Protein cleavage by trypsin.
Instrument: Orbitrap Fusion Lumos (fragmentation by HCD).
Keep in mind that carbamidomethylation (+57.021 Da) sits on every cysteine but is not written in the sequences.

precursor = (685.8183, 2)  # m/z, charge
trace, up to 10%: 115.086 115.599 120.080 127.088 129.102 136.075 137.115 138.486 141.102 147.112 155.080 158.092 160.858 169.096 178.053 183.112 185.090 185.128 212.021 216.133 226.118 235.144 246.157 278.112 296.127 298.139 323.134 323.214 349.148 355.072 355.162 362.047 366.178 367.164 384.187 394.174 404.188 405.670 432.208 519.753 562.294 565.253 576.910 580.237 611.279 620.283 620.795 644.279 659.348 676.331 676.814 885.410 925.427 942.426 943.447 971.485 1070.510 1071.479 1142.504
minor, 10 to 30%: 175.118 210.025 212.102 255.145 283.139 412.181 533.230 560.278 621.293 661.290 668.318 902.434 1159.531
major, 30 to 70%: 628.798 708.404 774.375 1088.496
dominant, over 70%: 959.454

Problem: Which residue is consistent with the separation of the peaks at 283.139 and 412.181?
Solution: The separation is 129.042, consistent with glutamate (E) at residue mass 129.043.

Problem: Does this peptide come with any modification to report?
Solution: Negative.

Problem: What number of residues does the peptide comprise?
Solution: Number of residues: 13.

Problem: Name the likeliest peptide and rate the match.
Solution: {"GGPAEGQLQENDR": 0.99}

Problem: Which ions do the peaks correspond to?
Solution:
175.118  y1
404.188  y3
533.230  y4
661.290  y5
774.375  y6
902.434  y7
959.454  y8
1088.496  y9
1159.531  y10
628.798  y11²⁺
212.102  b3
283.139  b4
412.181  b5
158.092  y1-NH3
885.410  y7-NH3
942.426  y8-NH3
1071.479  y9-NH3
1142.504  y10-NH3
620.283  y11-NH3²⁺
394.174  b5-H2O
580.237  b7-NH3
255.145  a4
384.187  a5
676.814  p-H2O²⁺
127.088  internal GP-CO
141.102  internal PA-CO
155.080  internal GP
169.096  internal PA
226.118  internal GPA
298.139  internal PAE
355.162  internal GPAE